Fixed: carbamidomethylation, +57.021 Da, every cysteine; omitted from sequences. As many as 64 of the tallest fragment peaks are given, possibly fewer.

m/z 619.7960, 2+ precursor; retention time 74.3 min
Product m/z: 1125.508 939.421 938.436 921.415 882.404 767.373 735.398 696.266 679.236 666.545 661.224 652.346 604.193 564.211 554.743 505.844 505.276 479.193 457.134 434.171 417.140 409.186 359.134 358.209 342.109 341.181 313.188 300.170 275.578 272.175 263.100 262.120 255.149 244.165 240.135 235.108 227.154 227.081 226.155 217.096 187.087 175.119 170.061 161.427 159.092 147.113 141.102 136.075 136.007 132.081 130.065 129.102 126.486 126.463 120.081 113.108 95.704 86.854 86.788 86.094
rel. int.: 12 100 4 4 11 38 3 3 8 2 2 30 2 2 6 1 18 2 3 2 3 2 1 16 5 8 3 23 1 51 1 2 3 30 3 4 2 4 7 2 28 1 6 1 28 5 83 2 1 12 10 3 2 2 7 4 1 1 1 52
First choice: LWGDN[+0.9840]FFNPK
Reliability: 99%
Other contenders: none close
Modifications: deamidation on N5
Precursor mass error: +0.5 ppm
Bonds covered: 9 of 9
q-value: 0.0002
Taxon: Sordaria macrospora
Peak assignments:
mz,ion
147.11,y1
244.17,y2
358.21,y3
505.28,y4
652.35,y5
767.37,y6
882.40,y7
939.42,y8
1125.51,y9
300.17,b2
129.10,y1-H2O
226.16,y2-H2O
341.18,y3-NH3
921.42,y8-H2O
554.74,y9-NH3²⁺
272.18,a2
235.11,internal N[+0.9840]F-CO
262.12,internal FN
263.10,internal N[+0.9840]F
359.13,internal WGD
409.19,internal FFN
86.09,imm. L/I
120.08,imm. F
159.09,imm. W

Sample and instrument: The material is from Sordaria macrospora. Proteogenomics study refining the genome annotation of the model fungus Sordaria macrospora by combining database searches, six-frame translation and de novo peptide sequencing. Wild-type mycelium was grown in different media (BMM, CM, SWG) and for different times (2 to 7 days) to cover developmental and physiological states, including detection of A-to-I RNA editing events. Sample details: strain: R19027 (wild type); genotype: wild type; genome: PRJNA391581; material: mycelium; time: 7 days; medium: BMM liquid medium; method: trypsin digestion, pH 8. Proteins were subjected to digestion with trypsin.